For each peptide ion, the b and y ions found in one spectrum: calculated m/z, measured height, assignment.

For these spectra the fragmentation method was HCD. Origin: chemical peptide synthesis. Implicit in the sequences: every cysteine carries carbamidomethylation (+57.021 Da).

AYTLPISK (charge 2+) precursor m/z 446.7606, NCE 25
147.113=2 [y(1)]
234.145=8 [y(2)]
235.108=22 [b(2)]
336.155=8 [b(3)]
411.242=5 [y(7)++]
444.282=54 [y(4)]
557.366=17 [y(5)]
658.413=100 [y(6)]
821.477=5 [y(7)]

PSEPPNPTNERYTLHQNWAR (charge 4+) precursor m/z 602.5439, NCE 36
175.119=16 [y(1)]
185.092=28 [b(2)]
246.156=5 [y(2)]
314.135=14 [b(3)]
406.202=10 [y(6)++]
411.187=9 [b(4)]
432.235=7 [y(3)]
508.240=3 [b(5)]
546.278=21 [y(4)]
594.799=2 [y(9)++]
595.964=17 [y(14)+++]
622.283=4 [b(6)]
633.978=10 [y(15)+++]
666.329=20 [y(16)+++]
672.850=5 [y(10)++]
674.337=25 [y(5)]
698.680=64 [y(17)+++]
737.371=2 [y(11)++]
794.392=11 [y(12)++]
811.396=12 [y(6)]
844.916=11 [y(13)++]
893.443=100 [y(14)++]
950.464=34 [y(15)++]
998.990=68 [y(16)++]
1025.528=2 [y(8)]
1047.517=16 [y(17)++]
1188.591=4 [y(9)]

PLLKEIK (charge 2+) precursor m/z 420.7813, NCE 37
147.113=88 [y(1)]
211.144=100 [b(2)]
260.197=78 [y(2)]
324.228=22 [b(3)]
389.239=40 [y(3)]
452.323=8 [b(4)]
517.334=50 [y(4)]
581.366=15 [b(5)]
630.419=60 [y(5)]
694.450=3 [b(6)]
743.503=42 [y(6)]

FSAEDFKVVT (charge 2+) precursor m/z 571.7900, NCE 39
120.066=70 [y(1)]
219.134=28 [y(2)]
235.108=100 [b(2)]
306.145=9 [b(3)]
435.187=46 [b(4)]
446.297=26 [y(4)]
550.214=49 [b(5)]
593.366=9 [y(5)]
697.283=11 [b(6)]
708.393=5 [y(6)]
825.378=7 [b(7)]
837.435=2 [y(7)]
908.472=4 [y(8)]
924.446=23 [b(8)]
995.504=2 [y(9)]
1023.515=2 [b(9)]

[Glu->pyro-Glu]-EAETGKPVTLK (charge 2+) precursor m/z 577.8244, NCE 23
147.113=100 [y(1)]
183.076=3 [b(2)]
260.197=51 [y(2)]
312.119=9 [b(3)]
361.245=23 [y(3)]
413.167=15 [b(4)]
422.269=43 [y(8)++]
460.313=13 [y(4)]
470.188=29 [b(5)]
486.790=21 [y(9)++]
557.366=86 [y(5)]
598.283=11 [b(6)]
685.461=7 [y(6)]
742.482=33 [y(7)]
794.404=15 [b(8)]
843.530=13 [y(8)]
895.452=20 [b(9)]
1008.536=29 [b(10)]

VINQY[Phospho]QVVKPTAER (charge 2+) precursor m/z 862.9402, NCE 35
175.119=22 [y(1)]
213.160=12 [b(2)]
304.162=4 [y(2)]
327.203=7 [b(3)]
375.199=5 [y(3)]
455.261=2 [b(4)]
476.246=5 [y(4)]
573.299=100 [y(5)]
698.291=10 [b(5)]
699.842=1 [y(11)++]
701.394=57 [y(6)]
756.864=10 [y(12)++]
800.462=45 [y(7)]
813.406=2 [y(13)++]
826.349=4 [b(6)]
899.531=28 [y(8)]
925.418=2 [b(7)]
1027.589=27 [y(9)]
1270.619=16 [y(10)]
1398.678=2 [y(11)]
1512.721=4 [y(12)]

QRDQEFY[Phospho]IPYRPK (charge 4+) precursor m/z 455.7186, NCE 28
147.113=3 [y(1)]
244.166=6 [y(2)]
285.167=1 [b(2)]
330.695=40 [y(5)++]
387.237=4 [y(6)++]
388.526=5 [y(8)+++]
400.194=10 [b(3)]
400.267=6 [y(3)]
508.752=4 [y(7)++]
528.253=6 [b(4)]
563.330=10 [y(4)]
582.286=8 [y(8)++]
657.295=6 [b(5)]
660.383=100 [y(5)]
773.467=10 [y(6)]
804.363=1 [b(6)]
1016.497=4 [y(7)]

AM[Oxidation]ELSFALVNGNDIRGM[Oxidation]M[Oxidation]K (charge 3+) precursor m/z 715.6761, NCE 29
219.080=72 [b(2)]
348.122=85 [b(3)]
384.199=4 [y(6)++]
461.206=13 [b(4)]
527.244=5 [y(9)++]
584.266=19 [y(10)++]
633.800=33 [y(11)++]
690.342=36 [y(12)++]
725.861=48 [y(13)++]
767.390=27 [y(6)]
799.395=55 [y(14)++]
842.911=100 [y(15)++]
899.453=52 [y(16)++]
963.974=72 [y(17)++]
1053.482=13 [y(9)]
1167.525=34 [y(10)]
1266.593=14 [y(11)]

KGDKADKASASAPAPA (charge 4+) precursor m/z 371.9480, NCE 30
186.124=2 [b(2)]
187.108=100 [y(2)]
301.151=6 [b(3)]
377.532=2 [b(12)+++]
407.725=6 [b(8)++]
409.882=2 [b(13)+++]
429.246=5 [b(4)]
451.241=5 [b(9)++]
486.759=17 [b(10)++]
500.283=5 [b(5)]
513.267=6 [y(6)]
530.275=14 [b(11)++]
565.794=80 [b(12)++]
615.310=6 [b(6)]
743.405=2 [b(7)]
814.442=5 [b(8)]
901.474=2 [b(9)]
972.511=4 [b(10)]

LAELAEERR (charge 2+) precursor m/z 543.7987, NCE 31
175.119=86 [y(1)]
185.128=73 [b(2)]
314.171=84 [b(3)]
330.675=8 [y(5)++]
331.220=97 [y(2)]
387.217=100 [y(6)++]
427.255=17 [b(4)]
451.738=49 [y(7)++]
460.263=31 [y(3)]
487.257=59 [y(8)++]
498.292=11 [b(5)]
589.305=16 [y(4)]
627.335=12 [b(6)]
660.342=29 [y(5)]
773.426=14 [y(6)]
902.469=12 [y(7)]
912.479=29 [b(8)]
973.506=5 [y(8)]